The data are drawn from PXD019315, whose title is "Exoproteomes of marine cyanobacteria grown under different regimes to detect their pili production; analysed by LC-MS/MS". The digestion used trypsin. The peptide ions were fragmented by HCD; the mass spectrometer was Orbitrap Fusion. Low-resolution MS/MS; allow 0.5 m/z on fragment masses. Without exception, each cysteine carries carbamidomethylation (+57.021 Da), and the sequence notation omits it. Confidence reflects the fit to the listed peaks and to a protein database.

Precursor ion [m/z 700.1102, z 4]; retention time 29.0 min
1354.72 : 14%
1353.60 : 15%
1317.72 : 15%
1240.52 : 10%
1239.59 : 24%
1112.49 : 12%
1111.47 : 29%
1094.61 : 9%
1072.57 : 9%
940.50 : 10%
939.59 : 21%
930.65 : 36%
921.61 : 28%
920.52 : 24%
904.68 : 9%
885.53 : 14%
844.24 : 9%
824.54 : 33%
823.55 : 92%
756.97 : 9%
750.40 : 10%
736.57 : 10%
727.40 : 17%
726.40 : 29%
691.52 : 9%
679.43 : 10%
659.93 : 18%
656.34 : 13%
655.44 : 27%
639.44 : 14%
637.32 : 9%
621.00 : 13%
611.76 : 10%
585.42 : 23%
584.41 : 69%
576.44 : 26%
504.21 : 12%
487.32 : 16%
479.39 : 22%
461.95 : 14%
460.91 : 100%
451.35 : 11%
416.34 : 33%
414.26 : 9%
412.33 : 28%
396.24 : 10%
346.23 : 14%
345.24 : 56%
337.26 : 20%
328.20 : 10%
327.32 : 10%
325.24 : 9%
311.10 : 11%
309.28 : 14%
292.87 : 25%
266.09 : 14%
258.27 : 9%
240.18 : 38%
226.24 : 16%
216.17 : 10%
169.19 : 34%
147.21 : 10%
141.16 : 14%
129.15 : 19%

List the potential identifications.
AGSGSNSPARPEQPKPAASSPPAAPAAPTK
ID confidence: near certain

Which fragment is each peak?
460.91: y10^2+ | 823.55: y9 | 584.41: y6 | 345.24: y3 | 930.65: b20-H2O^2+ | 416.34: y4 | 824.54: y9 13C | 1111.47: b12 | 726.40: y8 | 412.33: y9^2+ | 655.44: y7 | 292.87: y6^2+ | 920.52: y10 | 1239.59: b13 | 585.42: y6 13C | 939.59: b20^2+ | 129.15: b2 | 727.40: y8 13C | 487.32: y5 | 885.53: b10 | 656.34: y7 13C | 1112.49: b12 13C | 216.17: b3 | 147.21: y1 | 1240.52: b13 13C | 844.24: y18^2+ | 1094.61: y12

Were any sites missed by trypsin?
No missed cleavages.

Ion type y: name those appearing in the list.
y1, y3, y4, y5, y6, y7, y8, y9, y10, y12 and y18.

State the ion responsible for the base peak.
The annotation at m/z 460.91 is y10^2+, which stands for the last 10 residues (PPAAPAAPTK), charge 2+.

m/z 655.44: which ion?
m/z 655.44: y7, the last 7 residues (APAAPTK), charge 1+.